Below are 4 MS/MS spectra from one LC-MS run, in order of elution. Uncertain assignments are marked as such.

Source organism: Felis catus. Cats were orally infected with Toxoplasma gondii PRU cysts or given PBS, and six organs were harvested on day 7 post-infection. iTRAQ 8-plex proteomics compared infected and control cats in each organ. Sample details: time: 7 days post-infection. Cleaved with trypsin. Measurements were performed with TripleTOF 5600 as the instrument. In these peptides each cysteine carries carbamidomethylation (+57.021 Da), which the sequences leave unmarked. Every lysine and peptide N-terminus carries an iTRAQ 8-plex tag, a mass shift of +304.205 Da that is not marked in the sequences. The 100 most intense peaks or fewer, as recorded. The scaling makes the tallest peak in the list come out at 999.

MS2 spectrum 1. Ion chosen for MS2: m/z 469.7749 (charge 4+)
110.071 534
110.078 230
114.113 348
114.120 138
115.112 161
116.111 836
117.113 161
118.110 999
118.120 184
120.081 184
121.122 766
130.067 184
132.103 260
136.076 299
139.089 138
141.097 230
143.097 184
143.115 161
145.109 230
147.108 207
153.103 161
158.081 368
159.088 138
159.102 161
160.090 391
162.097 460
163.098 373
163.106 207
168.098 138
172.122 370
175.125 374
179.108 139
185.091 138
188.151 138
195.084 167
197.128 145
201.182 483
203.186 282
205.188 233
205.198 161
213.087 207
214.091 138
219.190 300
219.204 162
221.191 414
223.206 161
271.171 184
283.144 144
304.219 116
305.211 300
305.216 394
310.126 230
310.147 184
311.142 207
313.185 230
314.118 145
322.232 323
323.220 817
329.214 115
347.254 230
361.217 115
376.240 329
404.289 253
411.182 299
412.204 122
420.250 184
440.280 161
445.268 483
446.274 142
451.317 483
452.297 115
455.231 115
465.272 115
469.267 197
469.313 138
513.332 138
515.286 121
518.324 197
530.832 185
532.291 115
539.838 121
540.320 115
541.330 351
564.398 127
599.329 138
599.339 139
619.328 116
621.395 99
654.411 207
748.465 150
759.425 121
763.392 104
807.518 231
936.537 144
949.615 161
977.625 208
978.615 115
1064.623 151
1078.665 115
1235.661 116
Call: VHLPGQQM[+15.9949]TLK
Posterior probability: 0.90
Formula: C69[13C]14H142N22[15N]2O22S
Explained intensity: 29%
Protein match: Complement C3 (C3, A0ABI8ASK7)
Matched peaks: 451.317 y1; 564.398 y2; 404.289 b1; 541.330 b2; 271.171 b2 2+; 654.411 b3; 376.240 b4 2+; 936.537 b6; 1064.623 b7; 513.332 a2; 465.272 precursor-H2O 4+; 110.071 imm H; 305.211 whole tag; 114.113 reporter; 114.120 reporter; 115.112 reporter; 116.111 reporter; 117.113 reporter; 118.110 reporter; 118.120 reporter; 121.122 reporter

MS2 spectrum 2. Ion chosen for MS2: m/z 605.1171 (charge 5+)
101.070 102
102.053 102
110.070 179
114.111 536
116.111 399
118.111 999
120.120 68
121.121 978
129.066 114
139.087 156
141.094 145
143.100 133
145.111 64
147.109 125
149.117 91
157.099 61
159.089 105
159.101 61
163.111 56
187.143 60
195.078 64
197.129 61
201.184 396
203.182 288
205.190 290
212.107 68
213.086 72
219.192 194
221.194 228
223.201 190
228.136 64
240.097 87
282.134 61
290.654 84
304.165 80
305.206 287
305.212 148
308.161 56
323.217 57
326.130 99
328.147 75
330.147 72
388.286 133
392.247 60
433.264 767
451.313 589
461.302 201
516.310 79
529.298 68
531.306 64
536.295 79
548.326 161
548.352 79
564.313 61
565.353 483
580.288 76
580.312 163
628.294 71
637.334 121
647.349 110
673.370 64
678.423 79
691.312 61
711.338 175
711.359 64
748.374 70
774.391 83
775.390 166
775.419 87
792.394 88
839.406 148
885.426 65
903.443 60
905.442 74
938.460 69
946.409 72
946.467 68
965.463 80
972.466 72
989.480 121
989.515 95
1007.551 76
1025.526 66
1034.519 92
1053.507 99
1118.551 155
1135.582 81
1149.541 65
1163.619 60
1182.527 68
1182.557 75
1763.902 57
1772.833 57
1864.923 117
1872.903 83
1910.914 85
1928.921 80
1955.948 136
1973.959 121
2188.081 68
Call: QM[+15.9949]MQVDEHARPQTTLEQLNK
Posterior probability: 0.65
Other contenders: QMM[+15.9949]QVDEHARPQTTLEQLNK (0.35)
Protein match: Acetyl-CoA acyltransferase 2 (ACAA2, A0ABI7Y556)
Matched peaks (top candidate): 451.313 y1; 565.353 y2; 433.264 b1; 580.312 b2; 711.338 b3; 839.406 b4; 938.460 b5; 1053.507 b6; 1182.557 b7; 1872.903 b13; 1973.959 b14; 548.326 y2-NH3; 516.310 y6-NH3 2+; 647.349 b3-CH4SO; 1118.551 b7-CH4SO; 1955.948 b14-H2O; 101.070 imm Q; 110.070 imm H; 305.212 whole tag; 114.111 reporter; 116.111 reporter; 118.111 reporter; 120.120 reporter; 121.121 reporter

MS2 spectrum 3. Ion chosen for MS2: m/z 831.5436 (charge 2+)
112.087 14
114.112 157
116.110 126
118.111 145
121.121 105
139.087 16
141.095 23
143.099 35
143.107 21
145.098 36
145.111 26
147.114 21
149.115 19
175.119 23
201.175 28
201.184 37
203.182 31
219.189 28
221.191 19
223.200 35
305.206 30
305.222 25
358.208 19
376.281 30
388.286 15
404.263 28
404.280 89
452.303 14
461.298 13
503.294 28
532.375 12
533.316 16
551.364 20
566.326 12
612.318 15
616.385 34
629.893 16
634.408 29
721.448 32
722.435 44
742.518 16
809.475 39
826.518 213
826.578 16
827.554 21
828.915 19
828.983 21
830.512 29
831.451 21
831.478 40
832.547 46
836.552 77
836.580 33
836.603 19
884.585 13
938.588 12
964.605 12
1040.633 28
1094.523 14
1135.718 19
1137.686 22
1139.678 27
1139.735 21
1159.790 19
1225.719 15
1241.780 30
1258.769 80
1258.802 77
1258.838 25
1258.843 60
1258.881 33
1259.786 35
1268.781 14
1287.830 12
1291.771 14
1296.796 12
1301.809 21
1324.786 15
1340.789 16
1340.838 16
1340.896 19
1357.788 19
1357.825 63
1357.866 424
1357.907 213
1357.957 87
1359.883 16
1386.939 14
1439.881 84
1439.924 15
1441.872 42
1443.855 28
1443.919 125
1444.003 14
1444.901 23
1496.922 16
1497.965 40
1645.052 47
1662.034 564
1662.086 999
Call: VKPLLQVTR
Posterior probability: 0.90
Formula: C62[13C]14H136N20[15N]2O18
Explained intensity: 39%
Matched peaks: 175.119 y1; 503.294 y4; 616.385 y5; 826.518 y7; 1258.802 y8; 404.280 b1; 836.580 b2; 1159.790 b5; 1386.939 b7; 358.208 y3-NH3; 809.475 y7-NH3; 1241.780 y8-NH3; 376.281 a1; 1662.086 precursor; 112.087 imm R-NH3; 114.112 reporter; 116.110 reporter; 118.111 reporter; 121.121 reporter

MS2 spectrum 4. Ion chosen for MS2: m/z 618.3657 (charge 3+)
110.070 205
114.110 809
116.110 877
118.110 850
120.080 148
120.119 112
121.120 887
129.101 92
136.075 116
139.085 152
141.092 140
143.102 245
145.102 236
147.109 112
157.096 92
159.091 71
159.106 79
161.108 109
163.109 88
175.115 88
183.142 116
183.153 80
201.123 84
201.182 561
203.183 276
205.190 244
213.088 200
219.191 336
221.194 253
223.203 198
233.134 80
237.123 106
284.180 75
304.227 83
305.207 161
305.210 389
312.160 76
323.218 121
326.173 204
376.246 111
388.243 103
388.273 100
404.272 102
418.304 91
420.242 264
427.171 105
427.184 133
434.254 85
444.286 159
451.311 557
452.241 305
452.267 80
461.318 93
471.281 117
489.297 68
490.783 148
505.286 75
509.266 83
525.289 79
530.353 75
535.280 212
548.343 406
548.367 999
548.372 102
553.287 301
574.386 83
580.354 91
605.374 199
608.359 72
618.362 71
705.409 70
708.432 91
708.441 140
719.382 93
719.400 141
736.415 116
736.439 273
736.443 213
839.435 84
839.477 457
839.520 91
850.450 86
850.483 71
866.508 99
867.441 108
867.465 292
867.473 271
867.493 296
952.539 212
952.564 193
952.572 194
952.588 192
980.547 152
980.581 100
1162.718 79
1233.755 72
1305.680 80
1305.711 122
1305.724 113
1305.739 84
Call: RFQMIPLDPK
Posterior probability: 0.90
Formula: C71[13C]14H141N21[15N]2O20S
Explained intensity: 32%
Protein match: Thrombospondin 1 (THBS1, A0ABI7YQD1)
Matched peaks: 451.311 y1; 548.372 y2; 461.318 b1; 736.439 b3; 867.473 b4; 980.581 b5; 490.783 b5 2+; 1305.724 b8; 719.400 b3-NH3; 850.450 b4-NH3; 708.441 a3; 952.572 a5; 305.210 whole tag; 114.110 reporter; 116.110 reporter; 118.110 reporter; 120.119 reporter; 121.120 reporter